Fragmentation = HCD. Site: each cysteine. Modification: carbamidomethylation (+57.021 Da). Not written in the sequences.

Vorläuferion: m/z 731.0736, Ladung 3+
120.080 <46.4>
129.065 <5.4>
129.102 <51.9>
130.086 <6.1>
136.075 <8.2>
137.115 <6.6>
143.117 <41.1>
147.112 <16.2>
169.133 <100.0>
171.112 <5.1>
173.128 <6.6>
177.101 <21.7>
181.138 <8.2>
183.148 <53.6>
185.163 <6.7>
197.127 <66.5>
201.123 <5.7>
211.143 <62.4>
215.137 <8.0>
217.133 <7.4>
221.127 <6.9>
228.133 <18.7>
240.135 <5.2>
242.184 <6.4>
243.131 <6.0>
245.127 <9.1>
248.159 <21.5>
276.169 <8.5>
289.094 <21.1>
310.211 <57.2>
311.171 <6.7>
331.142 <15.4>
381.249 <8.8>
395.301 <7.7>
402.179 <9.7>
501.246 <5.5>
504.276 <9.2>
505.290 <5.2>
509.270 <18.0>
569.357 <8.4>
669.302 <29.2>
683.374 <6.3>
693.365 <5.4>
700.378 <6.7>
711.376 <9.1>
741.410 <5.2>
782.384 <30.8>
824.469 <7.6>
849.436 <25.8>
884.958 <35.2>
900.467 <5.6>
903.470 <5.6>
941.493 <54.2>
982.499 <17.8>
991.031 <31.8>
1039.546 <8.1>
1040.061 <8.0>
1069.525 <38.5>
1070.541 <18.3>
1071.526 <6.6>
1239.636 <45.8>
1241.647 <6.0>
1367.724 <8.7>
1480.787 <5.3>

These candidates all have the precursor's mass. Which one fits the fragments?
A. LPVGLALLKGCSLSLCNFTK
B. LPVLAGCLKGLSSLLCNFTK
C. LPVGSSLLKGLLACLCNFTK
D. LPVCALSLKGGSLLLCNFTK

Chosen: B (LPVLAGCLKGLSSLLCNFTK). Matches (b and y ions) = 12 for A, 19 for B, 11 for C and 11 for D.

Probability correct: 0.99
Matched peaks:
  120.080 Imm-F
  129.065 AG internal
  129.102 y(1)-H2O
  130.086 y(1)-NH3
  143.117 GL-CO internal
  147.112 y(1)
  169.133 PV-CO internal
  171.112 GL internal
  173.128 LS-CO internal
  183.148 a(2)
  197.127 PV internal
  201.123 LS internal
  211.143 b(2)
  242.184 LK internal
  248.159 y(2)
  289.094 AGC internal
  310.211 b(3)
  331.142 GCL internal
  381.249 PVLA internal
  402.179 LAGC internal
  501.246 LLCN internal
  505.290 b(10)++
  509.270 y(4)
  669.302 y(5)
  693.365 b(7)-H2O
  711.376 b(7)
  782.384 y(6)
  824.469 b(8)
  849.436 y(15)++
  884.958 y(16)++
  941.493 y(17)++
  982.499 y(8)
  991.031 y(18)++
  1039.546 y(19)++
  1069.525 y(9)
  1239.636 y(11)
  1367.724 y(12)